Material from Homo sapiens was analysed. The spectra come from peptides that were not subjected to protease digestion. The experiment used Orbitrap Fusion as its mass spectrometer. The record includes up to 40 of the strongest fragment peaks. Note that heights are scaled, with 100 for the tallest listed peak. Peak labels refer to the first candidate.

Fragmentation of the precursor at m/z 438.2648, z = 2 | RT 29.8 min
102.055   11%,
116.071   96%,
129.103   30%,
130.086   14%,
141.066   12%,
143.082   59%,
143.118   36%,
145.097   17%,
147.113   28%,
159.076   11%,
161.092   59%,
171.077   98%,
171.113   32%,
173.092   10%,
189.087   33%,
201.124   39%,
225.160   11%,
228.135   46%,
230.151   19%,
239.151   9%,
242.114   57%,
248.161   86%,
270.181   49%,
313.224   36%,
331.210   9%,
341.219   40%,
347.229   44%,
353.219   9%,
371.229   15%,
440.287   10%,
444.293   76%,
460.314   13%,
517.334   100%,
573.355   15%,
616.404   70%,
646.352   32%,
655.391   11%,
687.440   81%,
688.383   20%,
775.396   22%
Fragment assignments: [(517.33, "y5"), (171.08, "b2-H2O"), (248.16, "y2"), (687.44, "y7"), (616.40, "y6"), (161.09, "a2"), (242.11, "b3-H2O"), (270.18, "internal-VGL"), (228.14, "internal-AVG"), (347.23, "y3"), (341.22, "internal-AVGL"), (201.12, "internal-VT"), (143.12, "internal-AV-CO"), (189.09, "b2"), (171.11, "internal-AV"), (129.10, "y1-H2O"), (147.11, "y1"), (230.15, "y2-H2O"), (145.10, "internal-TA-CO"), (371.23, "internal-GLVT"), (130.09, "y1-NH3"), (460.31, "y4"), (173.09, "internal-TA")]
Putative IDs:
  STAVGLVTK: very high, 99%
PTMs: none
Error: +3.0 ppm
Explained intensity: 69%
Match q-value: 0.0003
Protein match: Histone-lysine N-methyltransferase ASH1L (ASH1L, Q9NR48)
Measured neutral mass: 874.515 Da